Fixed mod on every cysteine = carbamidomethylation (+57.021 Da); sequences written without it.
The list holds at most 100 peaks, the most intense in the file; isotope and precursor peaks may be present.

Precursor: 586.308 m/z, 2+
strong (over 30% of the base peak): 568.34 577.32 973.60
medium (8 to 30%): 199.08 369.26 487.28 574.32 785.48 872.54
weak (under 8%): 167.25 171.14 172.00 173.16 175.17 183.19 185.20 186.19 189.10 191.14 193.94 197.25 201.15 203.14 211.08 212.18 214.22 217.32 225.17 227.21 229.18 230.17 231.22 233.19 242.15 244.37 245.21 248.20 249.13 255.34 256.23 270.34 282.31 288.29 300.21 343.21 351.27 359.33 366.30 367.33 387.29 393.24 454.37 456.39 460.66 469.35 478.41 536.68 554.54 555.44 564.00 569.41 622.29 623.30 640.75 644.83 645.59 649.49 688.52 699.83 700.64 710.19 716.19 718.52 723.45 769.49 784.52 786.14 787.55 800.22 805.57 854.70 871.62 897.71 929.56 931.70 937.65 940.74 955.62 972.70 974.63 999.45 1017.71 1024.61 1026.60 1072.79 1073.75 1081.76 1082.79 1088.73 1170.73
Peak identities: 577.32 precursor-H2O(2+), 973.60 y9, 785.48 y7, 872.54 y8, 487.28 y9(2+), 369.26 b4-H2O, 199.08 b2, 454.37 y4, 393.24 y7(2+), 478.41 y9-H2O(2+), 171.14 a2, 805.57 b8, 300.21 b3, 367.33 y3, 1072.79 y10, 974.63 y9 iso1, 1073.75 y10 iso1
Rank 1: VVTSPSFSPDK[Label:13C(6)15N(2)] (confidence 0.99)
Modified residues: a heavy SILAC label on K11
Calculated mass: 1170.6012 Da
Bonds covered: 6 of 10
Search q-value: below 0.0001
Protein: Fructose-bisphosphate aldolase class 1 (fda, A6QK93)
Location: 57-67
Taxon: Staphylococcus aureus
Precursor neutral mass: 1170.601 Da

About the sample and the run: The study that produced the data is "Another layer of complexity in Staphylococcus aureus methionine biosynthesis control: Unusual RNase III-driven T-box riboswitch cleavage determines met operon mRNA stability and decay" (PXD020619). Biological source: Staphylococcus aureus subsp. aureus str. Newman. Experimental condition: strain: Newman; material: cells; medium: chemically defined medium without methionine; treatment: methionine addition after methionine deprivation; dose: 10 mM methionine. Digestion: trypsin. Fragment m/z values are accurate only to about 0.5.